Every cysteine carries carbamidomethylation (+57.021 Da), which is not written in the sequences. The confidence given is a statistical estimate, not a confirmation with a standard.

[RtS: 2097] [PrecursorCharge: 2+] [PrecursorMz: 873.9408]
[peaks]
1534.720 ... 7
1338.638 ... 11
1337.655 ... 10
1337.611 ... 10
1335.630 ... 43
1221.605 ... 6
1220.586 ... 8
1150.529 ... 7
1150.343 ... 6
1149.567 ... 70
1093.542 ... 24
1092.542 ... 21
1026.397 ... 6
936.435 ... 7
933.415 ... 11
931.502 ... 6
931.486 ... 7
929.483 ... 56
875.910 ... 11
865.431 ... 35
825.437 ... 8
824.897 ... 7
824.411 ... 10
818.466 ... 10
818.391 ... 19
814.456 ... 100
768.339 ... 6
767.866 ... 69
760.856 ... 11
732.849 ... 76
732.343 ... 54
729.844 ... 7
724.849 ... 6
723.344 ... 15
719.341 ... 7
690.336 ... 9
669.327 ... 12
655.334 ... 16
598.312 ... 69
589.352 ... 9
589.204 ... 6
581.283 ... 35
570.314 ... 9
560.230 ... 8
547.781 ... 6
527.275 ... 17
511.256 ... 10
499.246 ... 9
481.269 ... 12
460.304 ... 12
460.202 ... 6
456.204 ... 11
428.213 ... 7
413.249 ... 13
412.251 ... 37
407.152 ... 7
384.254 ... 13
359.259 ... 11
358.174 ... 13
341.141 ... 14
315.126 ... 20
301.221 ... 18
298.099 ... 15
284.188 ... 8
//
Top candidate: VLAQN[Deamidated]AGYDPQETLVK
Reliability: 99%
Modified residues: deamidation on N5
Chemical formula: C77H123N19O27
Monoisotopic mass: 1745.8836 Da
Mass error: -9.5 ppm
Bond coverage: 12 of 15
Precursor neutral mass: 1745.867 Da
Order not shown by the fragments: P10-Q11, L14-K16
Marked peaks:
359.259: y3
460.304: y4
589.352: y5
814.456: y7
929.483: y8
1092.542: y9
1149.567: y10
1220.586: y11
1335.630: y12
732.343: y13^2
1534.720: y14
767.866: y14^2
824.411: y15^2
412.251: b4
527.275: b5
598.312: b6
655.334: b7
818.391: b8
933.415: b9
723.344: y13-18^2
581.283: b6-17
384.254: a4
570.314: a6
865.431: prec-17^2
315.126: int AQN[Deamidated]
341.141: int DPQ
407.152: int N[Deamidated]AGY
456.204: int PQET
732.849: y13^2 isotope
1093.542: y9 isotope

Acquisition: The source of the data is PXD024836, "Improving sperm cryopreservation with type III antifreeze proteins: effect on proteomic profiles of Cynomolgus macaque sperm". Conditions of this sample: organism: Macaca fascicularis; material: sperm. Enzyme used for proteolysis: trypsin. The mass spectrometer was timsTOF Pro.